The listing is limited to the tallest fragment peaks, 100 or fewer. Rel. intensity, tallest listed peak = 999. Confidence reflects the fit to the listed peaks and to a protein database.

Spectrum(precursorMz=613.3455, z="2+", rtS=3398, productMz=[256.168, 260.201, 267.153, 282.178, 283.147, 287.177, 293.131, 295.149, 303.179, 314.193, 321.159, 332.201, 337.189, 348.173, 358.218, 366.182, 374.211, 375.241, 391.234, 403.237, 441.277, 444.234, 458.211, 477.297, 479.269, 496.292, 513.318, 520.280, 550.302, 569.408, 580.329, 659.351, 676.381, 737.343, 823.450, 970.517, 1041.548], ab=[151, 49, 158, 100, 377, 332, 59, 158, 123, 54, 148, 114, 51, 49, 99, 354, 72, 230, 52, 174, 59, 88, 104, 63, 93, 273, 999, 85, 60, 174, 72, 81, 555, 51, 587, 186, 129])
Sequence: ALAFFYPLAGR, probability 99%
Elemental formula: C61H88N14O13
Mass error: +8.9 ppm
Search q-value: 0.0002
Protein match: Uncharacterized protein (LOC123442926, A0A8I6XBR3)
Taxon: Hordeum vulgare
Order not shown by the fragments: A1-L2, P7-L8, A9-R11
Fragment annotation:
256.168 b3
303.179 y3
332.201 internal LAF
366.182 internal AFF
374.211 internal YPL
375.241 a4
403.237 b4
458.211 internal FFY
479.269 internal LAFF
496.292 y5-NH3
513.318 y5
550.302 b5
659.351 y6-NH3
676.381 y6
823.450 y7
970.517 y8
1041.548 y9

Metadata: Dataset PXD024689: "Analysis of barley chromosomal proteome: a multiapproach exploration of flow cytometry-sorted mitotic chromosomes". The sample was taken from Hordeum vulgare. Sample details: strain: Morex. Enzyme: trypsin. The mass spectrometer was maXis.